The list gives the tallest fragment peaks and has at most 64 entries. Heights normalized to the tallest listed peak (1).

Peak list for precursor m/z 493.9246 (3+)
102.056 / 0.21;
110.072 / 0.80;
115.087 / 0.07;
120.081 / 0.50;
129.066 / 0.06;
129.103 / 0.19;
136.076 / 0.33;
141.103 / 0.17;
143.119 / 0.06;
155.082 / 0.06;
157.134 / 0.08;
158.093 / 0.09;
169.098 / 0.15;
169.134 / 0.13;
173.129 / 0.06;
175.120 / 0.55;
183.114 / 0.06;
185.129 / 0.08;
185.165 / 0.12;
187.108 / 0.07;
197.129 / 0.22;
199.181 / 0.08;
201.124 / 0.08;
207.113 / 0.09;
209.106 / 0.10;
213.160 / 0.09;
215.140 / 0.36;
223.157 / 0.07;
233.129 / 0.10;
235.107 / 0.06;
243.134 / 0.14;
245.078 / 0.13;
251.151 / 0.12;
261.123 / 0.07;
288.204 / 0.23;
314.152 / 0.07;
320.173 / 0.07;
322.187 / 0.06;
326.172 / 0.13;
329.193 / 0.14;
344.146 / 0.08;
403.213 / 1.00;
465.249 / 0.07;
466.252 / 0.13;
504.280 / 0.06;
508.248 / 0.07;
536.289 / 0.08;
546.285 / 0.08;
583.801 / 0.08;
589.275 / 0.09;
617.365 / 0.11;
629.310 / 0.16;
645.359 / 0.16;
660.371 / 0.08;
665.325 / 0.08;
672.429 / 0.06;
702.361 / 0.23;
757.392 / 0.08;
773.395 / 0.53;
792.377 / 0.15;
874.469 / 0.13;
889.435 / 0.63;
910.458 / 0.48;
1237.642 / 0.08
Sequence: LEDVLHALADPMR - firm, 99%
Elemental formula: C64H106N18O20S | Precursor error: -2.1 ppm | Share of listed intensity explained: 43% | Cleavages seen: 7 of 12 | Source protein: Helix-turn-helix domain protein (SRIMR7_03950, A0ABY3YYE9) | Taxon: Streptomyces rimosus | Stretches of unproven order: L1-E2, D3-L5, A9-D10, P11-M12
Identified fragments: 403.213 -> y3, 110.072 -> imm H, 175.120 -> y1, 773.395 -> y7, 910.458 -> y8, 215.140 -> a2, 702.361 -> y6, 102.056 -> imm E, 243.134 -> b2, 589.275 -> y5, 158.093 -> y1-NH3, 344.146 -> internal EDV, 1237.642 -> y11, 465.249 -> internal DVLH, 322.187 -> internal LHA

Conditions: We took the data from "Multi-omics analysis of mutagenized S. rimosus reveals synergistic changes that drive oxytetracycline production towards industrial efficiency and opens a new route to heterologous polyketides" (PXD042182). The specimen is from Streptomyces rimosus subsp. rimosus. Experimental condition: material: cells. Digested with trypsin. Which instrument? Q Exactive HF. Fragment peaks have been charge-reduced to 1+ wherever their charge could be determined.